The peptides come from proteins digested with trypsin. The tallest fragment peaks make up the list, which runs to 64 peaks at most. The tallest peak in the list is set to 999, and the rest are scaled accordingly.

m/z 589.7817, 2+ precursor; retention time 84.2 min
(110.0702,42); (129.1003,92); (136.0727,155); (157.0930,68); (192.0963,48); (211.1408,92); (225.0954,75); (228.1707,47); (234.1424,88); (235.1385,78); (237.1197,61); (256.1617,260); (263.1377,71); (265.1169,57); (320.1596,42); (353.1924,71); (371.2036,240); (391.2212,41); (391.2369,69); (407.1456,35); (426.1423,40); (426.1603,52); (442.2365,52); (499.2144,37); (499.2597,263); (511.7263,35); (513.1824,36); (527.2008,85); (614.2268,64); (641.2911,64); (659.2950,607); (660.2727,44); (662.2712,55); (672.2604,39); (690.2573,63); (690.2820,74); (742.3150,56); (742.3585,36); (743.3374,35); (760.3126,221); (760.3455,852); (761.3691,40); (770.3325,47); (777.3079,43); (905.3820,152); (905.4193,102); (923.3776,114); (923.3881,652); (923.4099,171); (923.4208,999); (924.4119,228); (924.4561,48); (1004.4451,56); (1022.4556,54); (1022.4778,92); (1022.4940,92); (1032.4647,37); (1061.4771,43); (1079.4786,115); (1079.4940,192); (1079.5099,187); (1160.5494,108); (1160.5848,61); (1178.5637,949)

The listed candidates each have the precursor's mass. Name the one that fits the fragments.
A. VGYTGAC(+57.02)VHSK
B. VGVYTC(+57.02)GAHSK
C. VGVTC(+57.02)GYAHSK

Answer: B
The matched b and y ions number 6 for A, 11 for B and 8 for C.

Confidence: secure, 99%
Identified fragments: Imm-H (110.07) | a2 (129.10) | a3 (228.17) | y2 (234.14) | b3 (256.16) | int GVY (320.16) | y3-H2O (353.19) | y3 (371.20) | y4 (442.24) | y5 (499.26) | y6-H2O (641.29) | y6 (659.30) | y7 (760.35) | y8-H2O (905.38) | y8 (923.41) | y9-H2O (1004.45) | y9 (1022.48) | b10 (1032.46) | y10-H2O (1061.48) | y10 (1079.49) | p (1178.56)